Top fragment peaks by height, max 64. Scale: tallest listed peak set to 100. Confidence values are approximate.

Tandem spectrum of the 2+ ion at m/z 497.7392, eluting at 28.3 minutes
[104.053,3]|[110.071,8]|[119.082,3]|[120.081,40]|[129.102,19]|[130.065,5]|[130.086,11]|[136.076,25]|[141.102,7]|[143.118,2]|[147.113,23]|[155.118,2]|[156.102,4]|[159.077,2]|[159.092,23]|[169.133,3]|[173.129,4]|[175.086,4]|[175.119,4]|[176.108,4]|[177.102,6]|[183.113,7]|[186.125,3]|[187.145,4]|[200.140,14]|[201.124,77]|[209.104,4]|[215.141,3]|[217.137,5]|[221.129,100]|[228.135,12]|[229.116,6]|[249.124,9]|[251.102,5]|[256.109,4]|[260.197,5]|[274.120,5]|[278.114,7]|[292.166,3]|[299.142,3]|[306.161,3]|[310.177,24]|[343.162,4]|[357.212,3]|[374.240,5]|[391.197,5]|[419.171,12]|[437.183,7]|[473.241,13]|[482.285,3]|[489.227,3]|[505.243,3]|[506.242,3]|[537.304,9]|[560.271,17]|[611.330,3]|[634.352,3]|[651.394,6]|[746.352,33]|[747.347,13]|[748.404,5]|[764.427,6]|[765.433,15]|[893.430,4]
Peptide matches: {"TFWSYYK": "confident"}
Mods: none
Molecular formula: C51H63N9O12
Mass error: +4.2 ppm
Matched intensity: 56%
Cleavages seen: 6 of 6
Neutral mass: 993.464 Da
Order taken from the database: none
Explained peaks:
[104.053,3] [n/a]|[110.071,8] [n/a]|[119.082,3] [n/a]|[120.081,40] [immonium F]|[129.102,19] [y1-H2O]|[130.065,5] [n/a]|[130.086,11] [y1-NH3]|[136.076,25] [immonium Y]|[141.102,7] [n/a]|[143.118,2] [n/a]|[147.113,23] [y1]|[155.118,2] [n/a]|[156.102,4] [n/a]|[159.077,2] [n/a]|[159.092,23] [immonium W]|[169.133,3] [n/a]|[173.129,4] [n/a]|[175.086,4] [n/a]|[175.119,4] [n/a]|[176.108,4] [n/a]|[177.102,6] [n/a]|[183.113,7] [n/a]|[186.125,3] [n/a]|[187.145,4] [n/a]|[200.140,14] [n/a]|[201.124,77] [n/a]|[209.104,4] [n/a]|[215.141,3] [n/a]|[217.137,5] [n/a]|[221.129,100] [a2]|[228.135,12] [n/a]|[229.116,6] [n/a]|[249.124,9] [b2]|[251.102,5] [int. SY]|[256.109,4] [int. WS-H2O]|[260.197,5] [n/a]|[274.120,5] [int. WS]|[278.114,7] [n/a]|[292.166,3] [y2-H2O]|[299.142,3] [n/a]|[306.161,3] [n/a]|[310.177,24] [y2]|[343.162,4] [n/a]|[357.212,3] [n/a]|[374.240,5] [n/a]|[391.197,5] [n/a]|[419.171,12] [int. WSY-H2O]|[437.183,7] [int. WSY]|[473.241,13] [y3]|[482.285,3] [n/a]|[489.227,3] [prec-NH3++]|[505.243,3] [n/a]|[506.242,3] [n/a]|[537.304,9] [n/a]|[560.271,17] [y4]|[611.330,3] [n/a]|[634.352,3] [n/a]|[651.394,6] [n/a]|[746.352,33] [y5]|[747.347,13] [n/a]|[748.404,5] [n/a]|[764.427,6] [n/a]|[765.433,15] [n/a]|[893.430,4] [y6]

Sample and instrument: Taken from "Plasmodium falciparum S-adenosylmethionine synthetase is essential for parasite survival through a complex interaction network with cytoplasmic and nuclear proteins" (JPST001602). Conditions of this sample: organism: Plasmodium falciparum; strain: NF54; extract: streptavidin pull-down of biotinylated proteins; method: nanoLC-MS/MS Orbitrap Exploris 480 DDA positive mode. The proteins were cleaved with trypsin. The experiment used HCD for fragmentation.